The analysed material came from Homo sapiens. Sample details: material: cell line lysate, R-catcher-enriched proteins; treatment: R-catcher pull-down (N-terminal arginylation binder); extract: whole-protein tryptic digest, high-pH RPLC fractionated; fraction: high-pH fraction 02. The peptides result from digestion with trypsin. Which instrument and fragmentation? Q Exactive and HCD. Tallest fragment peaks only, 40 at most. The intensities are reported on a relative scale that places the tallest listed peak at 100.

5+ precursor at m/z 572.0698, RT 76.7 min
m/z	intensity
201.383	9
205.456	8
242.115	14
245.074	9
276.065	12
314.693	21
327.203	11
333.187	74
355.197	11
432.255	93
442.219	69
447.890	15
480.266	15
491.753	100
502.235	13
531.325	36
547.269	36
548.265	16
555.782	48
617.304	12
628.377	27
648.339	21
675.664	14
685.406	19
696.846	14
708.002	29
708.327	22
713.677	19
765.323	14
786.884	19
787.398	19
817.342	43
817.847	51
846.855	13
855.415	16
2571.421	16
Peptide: SPGLM(ox)SEDSNLHYADIQVC(cam)SRPHAR (0.90)
Calculated mass: 2855.3079 Da | Error: +1.6 ppm | Matched intensity: 50% | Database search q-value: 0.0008 | Source protein: Uncharacterized protein C11orf52 (C11orf52, Q96A22) | Protein's organism: Homo sapiens | Precursor neutral mass: 2855.313 Da
Assignments:
201.383	9	unknown
205.456	8	unknown
242.115	14	b3
245.074	9	internal ED
276.065	12	unknown
314.693	21	unknown
327.203	11	a4
333.187	74	unknown
355.197	11	b4
432.255	93	unknown
442.219	69	y7 2+
447.890	15	unknown
480.266	15	y4
491.753	100	y8 2+
502.235	13	b5
531.325	36	unknown
547.269	36	y9-NH3 2+
548.265	16	unknown
555.782	48	y9 2+
617.304	12	unknown
628.377	27	unknown
648.339	21	unknown
675.664	14	unknown
685.406	19	unknown
696.846	14	y12-NH3 2+
708.002	29	unknown
708.327	22	unknown
713.677	19	y18 3+
765.323	14	unknown
786.884	19	y13 2+
787.398	19	unknown
817.342	43	b15 2+
817.847	51	b15 2+ M+1
846.855	13	unknown
855.415	16	y14 2+
2571.421	16	unknown